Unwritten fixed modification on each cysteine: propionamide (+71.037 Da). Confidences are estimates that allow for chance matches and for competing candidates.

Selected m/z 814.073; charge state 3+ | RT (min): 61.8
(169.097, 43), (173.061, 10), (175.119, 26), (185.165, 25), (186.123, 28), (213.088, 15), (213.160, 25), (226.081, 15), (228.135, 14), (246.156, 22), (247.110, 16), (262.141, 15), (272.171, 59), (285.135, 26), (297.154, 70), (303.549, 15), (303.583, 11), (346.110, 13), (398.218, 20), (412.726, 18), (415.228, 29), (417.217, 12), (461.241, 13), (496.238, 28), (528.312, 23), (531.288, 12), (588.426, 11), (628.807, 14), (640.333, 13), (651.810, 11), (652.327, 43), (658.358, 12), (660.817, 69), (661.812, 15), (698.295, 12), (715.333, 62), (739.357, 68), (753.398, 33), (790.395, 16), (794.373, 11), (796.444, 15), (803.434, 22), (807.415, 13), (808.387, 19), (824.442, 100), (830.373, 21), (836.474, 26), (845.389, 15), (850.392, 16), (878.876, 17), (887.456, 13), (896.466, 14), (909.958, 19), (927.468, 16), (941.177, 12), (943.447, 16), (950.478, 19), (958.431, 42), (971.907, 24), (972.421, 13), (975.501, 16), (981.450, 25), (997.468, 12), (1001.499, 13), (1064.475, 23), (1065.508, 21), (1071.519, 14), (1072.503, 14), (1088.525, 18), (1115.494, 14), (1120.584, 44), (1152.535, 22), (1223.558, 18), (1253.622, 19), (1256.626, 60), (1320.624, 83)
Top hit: FHILNQAPAQPASDM[Oxidation]FQLE[Methyl]PR
Match confidence: fairly confident
PTMs: oxidation on M15 and methylation on E19
Protein: Cadherin-16 (CDH16, Q5E9G7)
Position in protein: 165-185
Observed mass: 2439.197 Da
Explained peaks: y1 at 175.12, y2 at 272.17, y3 at 415.23, y4 at 528.31, y6 at 803.43, y7 at 950.48, y8 at 1065.51, y9 at 1152.54, y10 at 1223.56, y11 at 1320.62, y11^2 at 660.82, b2 at 285.14, b3 at 398.22, b6 at 753.40, b7 at 824.44, b7^2 at 412.73, b10 at 1120.58, y8-CH4SO at 1001.50, y11-CH4SO at 1256.63, y11-H2O^2 at 651.81, b7-NH3 at 807.42, b9-NH3 at 975.50, a7 at 796.44, p-NH3^3 at 808.39, int QAP at 297.15

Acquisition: Sample source (organism): Bos taurus. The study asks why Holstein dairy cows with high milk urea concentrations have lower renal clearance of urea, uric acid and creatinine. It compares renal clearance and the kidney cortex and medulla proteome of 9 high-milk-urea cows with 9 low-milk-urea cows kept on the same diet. The sample: strain: German Holstein; material: kidney cortex and medulla; medium: total mixed ration, 15% crude protein. Protease used: trypsin. The instrument was Q Exactive HF.